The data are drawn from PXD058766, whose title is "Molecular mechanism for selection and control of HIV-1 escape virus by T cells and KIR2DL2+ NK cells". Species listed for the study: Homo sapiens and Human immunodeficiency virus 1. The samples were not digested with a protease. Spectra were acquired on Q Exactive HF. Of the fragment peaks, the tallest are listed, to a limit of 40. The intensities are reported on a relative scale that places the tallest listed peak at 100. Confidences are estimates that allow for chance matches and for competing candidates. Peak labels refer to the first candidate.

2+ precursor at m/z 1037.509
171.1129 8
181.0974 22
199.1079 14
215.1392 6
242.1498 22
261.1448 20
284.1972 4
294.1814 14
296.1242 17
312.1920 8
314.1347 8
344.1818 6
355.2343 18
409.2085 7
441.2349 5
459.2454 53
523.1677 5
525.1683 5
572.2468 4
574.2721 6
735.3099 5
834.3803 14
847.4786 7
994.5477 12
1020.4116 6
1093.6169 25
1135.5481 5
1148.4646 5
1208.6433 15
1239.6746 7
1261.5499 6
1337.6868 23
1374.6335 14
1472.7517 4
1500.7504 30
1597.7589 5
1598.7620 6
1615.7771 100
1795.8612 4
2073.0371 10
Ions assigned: y2 +IE (261.14), y4 +PT (459.25), y5 +D (574.27), b2 +IQ (242.15), b3 +L (355.23), b7 (847.48), b8 +F (994.55), b9 +V (1093.62), b10 +D (1208.64), b11 +E (1337.69), b12 +Y (1500.75), b13 +D (1615.78), y3-H2O (344.18), y4-H2O (441.23), b13-H2O (1597.76), b13-NH3 (1598.76), b15-H2O (1795.86), a12 (1472.75), internal PT-CO (171.11), internal PT-H2O (181.10), internal PT (199.11), internal TI (215.14), internal PTI-H2O (294.18), internal DPT-H2O (296.12), internal PTI (312.19), internal DPT (314.13), internal DEYD (523.17)
Interpretation: IQLIQNHFVDEYDPTIE (99%)
Chemical formula: C94H140N22O31 | Backbone bonds with an ion: 10 of 16 | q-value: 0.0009 | Residues the ladder does not order: I1-Q2, I4-H7, P14-T15, I16-E17